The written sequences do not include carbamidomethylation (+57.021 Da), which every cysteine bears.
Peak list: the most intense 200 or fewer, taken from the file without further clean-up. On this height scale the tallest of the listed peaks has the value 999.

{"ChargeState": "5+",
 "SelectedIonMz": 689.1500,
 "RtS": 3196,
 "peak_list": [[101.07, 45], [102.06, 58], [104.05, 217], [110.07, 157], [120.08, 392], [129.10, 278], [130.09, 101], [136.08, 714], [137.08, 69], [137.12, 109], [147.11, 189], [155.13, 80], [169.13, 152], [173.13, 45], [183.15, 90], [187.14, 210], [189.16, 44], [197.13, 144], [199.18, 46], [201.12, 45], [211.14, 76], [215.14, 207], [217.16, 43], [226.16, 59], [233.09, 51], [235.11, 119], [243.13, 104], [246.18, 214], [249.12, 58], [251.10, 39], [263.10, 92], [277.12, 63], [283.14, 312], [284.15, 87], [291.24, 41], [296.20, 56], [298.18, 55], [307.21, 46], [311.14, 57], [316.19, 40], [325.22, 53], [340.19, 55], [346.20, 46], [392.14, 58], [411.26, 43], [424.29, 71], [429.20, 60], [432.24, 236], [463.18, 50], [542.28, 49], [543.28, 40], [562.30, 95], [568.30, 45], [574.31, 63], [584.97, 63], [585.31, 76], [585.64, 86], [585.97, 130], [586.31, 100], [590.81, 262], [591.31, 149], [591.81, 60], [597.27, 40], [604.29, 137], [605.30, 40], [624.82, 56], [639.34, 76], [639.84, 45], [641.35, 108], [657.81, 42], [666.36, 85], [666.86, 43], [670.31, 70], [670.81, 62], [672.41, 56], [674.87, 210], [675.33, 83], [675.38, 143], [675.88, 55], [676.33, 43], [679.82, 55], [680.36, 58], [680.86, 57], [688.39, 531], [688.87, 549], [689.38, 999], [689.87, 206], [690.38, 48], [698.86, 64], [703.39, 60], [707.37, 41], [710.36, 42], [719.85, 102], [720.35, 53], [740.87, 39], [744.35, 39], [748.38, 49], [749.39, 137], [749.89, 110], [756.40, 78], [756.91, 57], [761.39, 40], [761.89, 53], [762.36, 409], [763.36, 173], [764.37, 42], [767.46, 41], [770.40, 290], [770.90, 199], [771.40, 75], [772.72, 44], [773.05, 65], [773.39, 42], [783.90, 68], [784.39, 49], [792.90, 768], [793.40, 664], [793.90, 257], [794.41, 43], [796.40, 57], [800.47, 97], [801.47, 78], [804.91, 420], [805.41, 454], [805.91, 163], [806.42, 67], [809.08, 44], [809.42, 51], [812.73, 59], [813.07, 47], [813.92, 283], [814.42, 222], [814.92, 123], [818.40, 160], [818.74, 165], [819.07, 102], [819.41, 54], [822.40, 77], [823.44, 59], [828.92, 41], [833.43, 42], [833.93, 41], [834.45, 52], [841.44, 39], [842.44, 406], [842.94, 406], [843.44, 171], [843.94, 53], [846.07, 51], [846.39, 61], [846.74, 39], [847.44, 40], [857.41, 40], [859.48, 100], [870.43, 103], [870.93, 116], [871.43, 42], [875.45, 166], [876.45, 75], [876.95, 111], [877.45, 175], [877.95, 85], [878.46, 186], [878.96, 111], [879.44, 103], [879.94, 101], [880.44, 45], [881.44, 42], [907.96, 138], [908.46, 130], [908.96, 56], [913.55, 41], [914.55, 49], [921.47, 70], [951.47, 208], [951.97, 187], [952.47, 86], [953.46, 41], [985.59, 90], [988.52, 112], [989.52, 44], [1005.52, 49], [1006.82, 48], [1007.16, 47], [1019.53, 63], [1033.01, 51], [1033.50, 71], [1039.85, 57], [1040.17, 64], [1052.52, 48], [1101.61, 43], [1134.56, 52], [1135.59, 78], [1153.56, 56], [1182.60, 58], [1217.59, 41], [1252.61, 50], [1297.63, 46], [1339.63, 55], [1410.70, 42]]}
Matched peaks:
101.07	Imm-Q
102.06	Imm-E
104.05	Imm-M
110.07	Imm-H
120.08	Imm-F
129.10	y(1)-18
130.09	y(1)-17
136.08	Imm-Y
137.08	Imm-Y iso1
147.11	y(1)
169.13	int(PV-28)
173.13	int(VT-28)
197.13	int(PV)
201.12	int(VT)
226.16	b(2)
233.09	int(YS-18)
246.18	y(2)
249.12	int(TF)
251.10	int(YS)
296.20	int(PVV)
307.21	b(3)-18
325.22	b(3)
424.29	b(4)
432.24	y(4)
562.30	b(10)^2
590.81	b(11)^2
591.31	b(11)^2 iso1
591.81	b(11)^2 iso2
604.29	y(6)
605.30	y(6) iso1
639.34	b(12)^2
639.84	b(12)^2 iso1
641.35	y(12)^2
672.41	b(6)
675.33	y(7)
676.33	y(7) iso1
680.36	b(13)-17^2
680.86	b(13)-17^2 iso1
698.86	y(13)^2
740.87	y(14)-17^2
744.35	y(8)-18
749.39	y(14)^2
749.89	y(14)^2 iso1
761.89	b(14)-17^2
762.36	y(8)
763.36	y(8) iso1
764.37	y(8) iso2
770.40	b(14)^2
770.90	b(14)^2 iso1
771.40	b(14)^2 iso2
772.72	b(21)^3
773.05	b(21)^3 iso1
773.39	b(21)^3 iso2
783.90	y(15)-18^2
784.39	y(15)-18^2 iso1
792.90	y(15)^2
793.40	y(15)^2 iso1
793.90	y(15)^2 iso2
794.41	y(15)^2 iso3
800.47	b(7)
801.47	b(7) iso1
804.91	b(15)-18^2
805.41	b(15)-18^2 iso1
805.91	b(15)-18^2 iso2
806.42	b(15)-18^2 iso3
813.92	b(15)^2
814.42	b(15)^2 iso1
814.92	b(15)^2 iso2
818.40	b(22)^3
818.74	b(22)^3 iso1
819.07	b(22)^3 iso2
819.41	b(22)^3 iso3
833.43	y(16)-18^2
833.93	y(16)-18^2 iso1
842.44	y(16)^2
842.94	y(16)^2 iso1
843.44	y(16)^2 iso2
843.94	y(16)^2 iso3
857.41	y(24)^3
870.43	b(16)-18^2
870.93	b(16)-18^2 iso1
871.43	b(16)-18^2 iso2
875.45	y(9)
876.45	y(9) iso1
879.44	b(16)^2
879.94	b(16)^2 iso1
880.44	b(16)^2 iso2
907.96	y(17)^2
908.46	y(17)^2 iso1
908.96	y(17)^2 iso2
951.47	y(18)^2
951.97	y(18)^2 iso1
952.47	y(18)^2 iso2
988.52	y(10)
1033.01	y(19)^2
1033.50	y(19)^2 iso1
1410.70	b(26)-17^2
Peptide call: KPVVTFQAHDGPVYSMVSTDRHLLSAGDGEVK as its M+1 isotope (probable)
Modified residues: none
Calculated mass: 3439.7194 Da
Protein: THO complex subunit 6 (THOC6, Q86W42)
Protein positions: 67-98
Species: Homo sapiens

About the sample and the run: Sample organism: Homo sapiens. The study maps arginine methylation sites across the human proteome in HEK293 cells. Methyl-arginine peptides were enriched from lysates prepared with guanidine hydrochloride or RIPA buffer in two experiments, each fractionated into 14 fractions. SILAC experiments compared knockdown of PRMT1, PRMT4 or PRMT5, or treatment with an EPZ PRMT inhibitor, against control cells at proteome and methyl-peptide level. Sample conditions: strain: HEK293; material: cells; extract: total proteome; method: SILAC labelling; fraction: 02. The proteins were cleaved with trypsin. Peptides were fragmented with HCD.